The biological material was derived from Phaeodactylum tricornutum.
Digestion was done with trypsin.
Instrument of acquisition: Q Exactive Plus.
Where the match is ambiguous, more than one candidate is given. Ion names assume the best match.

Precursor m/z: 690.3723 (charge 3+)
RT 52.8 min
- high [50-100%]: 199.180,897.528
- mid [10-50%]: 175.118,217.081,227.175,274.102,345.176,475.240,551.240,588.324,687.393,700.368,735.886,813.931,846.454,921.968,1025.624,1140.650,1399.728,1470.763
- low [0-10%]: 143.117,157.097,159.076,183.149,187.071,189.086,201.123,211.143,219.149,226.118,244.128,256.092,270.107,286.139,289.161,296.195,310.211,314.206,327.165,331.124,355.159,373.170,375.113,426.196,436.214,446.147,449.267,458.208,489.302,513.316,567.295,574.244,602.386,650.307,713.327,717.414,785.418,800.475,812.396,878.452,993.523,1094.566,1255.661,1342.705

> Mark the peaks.
y1 at 175.12, y2 at 289.16, y3 at 475.24, y4 at 588.32, y5 at 687.39, y6 at 800.48, y7 at 897.53, y7²⁺ at 449.27, y8 at 1025.62, y8²⁺ at 513.32, y9 at 1140.65, y11 at 1342.71, y12 at 1399.73, y12²⁺ at 700.37, y13 at 1470.76, y13²⁺ at 735.89, y14²⁺ at 785.42, y15²⁺ at 813.93, y16²⁺ at 878.45, y17²⁺ at 921.97, b2 at 227.18, b3 at 314.21, y3-NH3 at 458.21, b3-H2O at 296.20, a2 at 199.18, int(GV) at 157.10, int(PL-CO) at 183.15, int(EG) at 187.07, int(SE-CO) at 189.09, int(LS) at 201.12, int(PL) at 211.14, int(SE) at 217.08, int(DK) at 244.13, int(SEG-H2O) at 256.09, int(SEG) at 274.10, int(EGV) at 286.14, int(PLV) at 310.21, int(AGSD) at 331.12, int(SEGV) at 373.17, int(GSDD) at 375.11

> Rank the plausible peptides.
LLSEGVAGSDDKPLVIWNR (confidence 0.99)
Probably co-isolated: GTETFEDISALAK [z=2] - b2 at 159.08, y5 at 489.30, y6 at 602.39, y7 at 717.41, y8 at 846.45, y9 at 993.52, y10 at 1094.57